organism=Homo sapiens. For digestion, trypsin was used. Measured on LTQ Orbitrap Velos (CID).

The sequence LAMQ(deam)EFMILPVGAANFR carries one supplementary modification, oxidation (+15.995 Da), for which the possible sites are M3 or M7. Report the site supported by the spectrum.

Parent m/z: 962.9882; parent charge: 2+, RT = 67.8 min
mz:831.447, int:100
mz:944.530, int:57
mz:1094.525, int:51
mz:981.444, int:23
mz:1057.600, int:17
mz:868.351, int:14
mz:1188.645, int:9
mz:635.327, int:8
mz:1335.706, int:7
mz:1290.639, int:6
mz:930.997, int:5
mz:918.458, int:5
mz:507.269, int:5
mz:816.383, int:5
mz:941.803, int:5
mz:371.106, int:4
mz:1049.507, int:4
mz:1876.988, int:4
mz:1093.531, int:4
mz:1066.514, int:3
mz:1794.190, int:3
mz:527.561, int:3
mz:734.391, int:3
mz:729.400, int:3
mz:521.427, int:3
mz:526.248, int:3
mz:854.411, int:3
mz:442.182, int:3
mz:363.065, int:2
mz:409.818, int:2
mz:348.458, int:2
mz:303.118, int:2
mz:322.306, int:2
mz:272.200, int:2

The signal assigned to y11 at 1188.645 and y12 at 1335.706 is compatible with M3 and not with M7. The residue carrying it is M3: LAM(ox)Q(deam)EFMILPVGAANFR.

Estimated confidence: 0.95
Peak identities: y4 507.269, b5-CH4SO 526.248, y6 635.327, y7 734.391, y8 831.447, b7 868.351, y9 944.530, b8 981.444, y10 1057.600, b9 1094.525, y11 1188.645, b11 1290.639, y12 1335.706